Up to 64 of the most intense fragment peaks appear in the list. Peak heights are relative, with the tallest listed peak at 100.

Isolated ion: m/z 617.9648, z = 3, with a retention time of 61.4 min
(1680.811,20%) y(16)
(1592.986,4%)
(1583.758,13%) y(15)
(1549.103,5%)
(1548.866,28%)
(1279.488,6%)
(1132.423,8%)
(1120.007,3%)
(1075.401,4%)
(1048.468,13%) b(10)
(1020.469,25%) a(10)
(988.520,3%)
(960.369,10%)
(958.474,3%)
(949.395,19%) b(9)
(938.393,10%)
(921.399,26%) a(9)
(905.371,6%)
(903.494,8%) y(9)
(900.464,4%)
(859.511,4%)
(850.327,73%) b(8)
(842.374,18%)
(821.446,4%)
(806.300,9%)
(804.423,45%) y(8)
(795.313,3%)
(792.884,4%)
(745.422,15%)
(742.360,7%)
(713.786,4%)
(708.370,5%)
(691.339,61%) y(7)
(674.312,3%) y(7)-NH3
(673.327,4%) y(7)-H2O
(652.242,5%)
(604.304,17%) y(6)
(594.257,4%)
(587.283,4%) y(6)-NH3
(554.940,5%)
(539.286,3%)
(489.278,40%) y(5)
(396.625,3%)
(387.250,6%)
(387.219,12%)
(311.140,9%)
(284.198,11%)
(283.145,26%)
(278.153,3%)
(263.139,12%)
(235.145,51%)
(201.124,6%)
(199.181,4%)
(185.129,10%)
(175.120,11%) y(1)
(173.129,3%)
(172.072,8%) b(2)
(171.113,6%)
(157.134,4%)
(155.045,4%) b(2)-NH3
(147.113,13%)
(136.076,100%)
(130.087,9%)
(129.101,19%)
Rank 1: GNPTVEVDVVLSDGSLGR plus a calcium ion in place of two protons (+37.947 Da), site not determined (confidence 90%)

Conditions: Sample conditions: organism: Treponema phagedenis; material: cell pellet. Enzymatic digestion was performed using trypsin. The data come from Q Exactive.